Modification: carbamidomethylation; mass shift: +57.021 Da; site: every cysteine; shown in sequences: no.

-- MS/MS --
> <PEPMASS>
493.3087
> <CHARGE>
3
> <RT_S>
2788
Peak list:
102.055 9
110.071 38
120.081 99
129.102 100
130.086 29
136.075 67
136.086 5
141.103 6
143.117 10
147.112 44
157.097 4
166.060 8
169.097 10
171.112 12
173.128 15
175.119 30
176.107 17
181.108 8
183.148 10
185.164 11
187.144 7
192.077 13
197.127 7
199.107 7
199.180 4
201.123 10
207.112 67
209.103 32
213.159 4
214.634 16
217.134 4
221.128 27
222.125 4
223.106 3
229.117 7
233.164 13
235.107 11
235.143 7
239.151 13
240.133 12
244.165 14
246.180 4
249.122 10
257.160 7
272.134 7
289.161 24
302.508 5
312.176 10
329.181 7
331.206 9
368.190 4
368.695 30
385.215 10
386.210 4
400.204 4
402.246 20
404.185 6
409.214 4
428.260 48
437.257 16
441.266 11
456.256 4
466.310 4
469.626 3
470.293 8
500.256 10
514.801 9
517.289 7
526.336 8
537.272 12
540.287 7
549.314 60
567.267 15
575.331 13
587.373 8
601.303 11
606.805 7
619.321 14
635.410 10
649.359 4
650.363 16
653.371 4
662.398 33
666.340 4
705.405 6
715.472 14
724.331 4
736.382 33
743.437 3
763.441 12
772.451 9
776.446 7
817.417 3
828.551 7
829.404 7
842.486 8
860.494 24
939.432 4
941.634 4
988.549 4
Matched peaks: 102.055 = imm E, 110.071 = imm H, 129.102 = y1-H2O, 130.086 = y1-NH3, 147.112 = y1, 181.108 = a2, 209.103 = b2, 246.180 = y2, 409.214 = b4, 469.626 = y12+++, 470.293 = y4-H2O, 537.272 = b5, 587.373 = y5, 635.410 = y11++, 650.363 = b6, 715.472 = y6, 763.441 = b7, 828.551 = y7, 941.634 = y8
Candidate: AHSIQIIKVEIVK (0.99)
PTMs: none
Formula: C68H120N18O18
Source protein: 60S ribosomal protein L18a (100122657, A0A7M7LJW8)
Protein positions: 121-133
Observed mass: 1476.904 Da
Residues whose order the peaks leave open: S3-I4, V9-I11
Apparently also in the isolation window: SFQKQPTIFLNR, 3+, precursor 493.61. Ions: 175.119 = y1, 235.107 = b2, 289.161 = y2, 402.246 = y3, 549.314 = y4, 619.321 = b5, 662.398 = y5, 817.417 = b7, 860.494 = y7, 988.549 = y8

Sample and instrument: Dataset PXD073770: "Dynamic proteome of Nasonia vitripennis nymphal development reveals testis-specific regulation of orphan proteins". This sample is of Nasonia vitripennis origin. Proteins were subjected to digestion with trypsin. The data come from Q Exactive HF.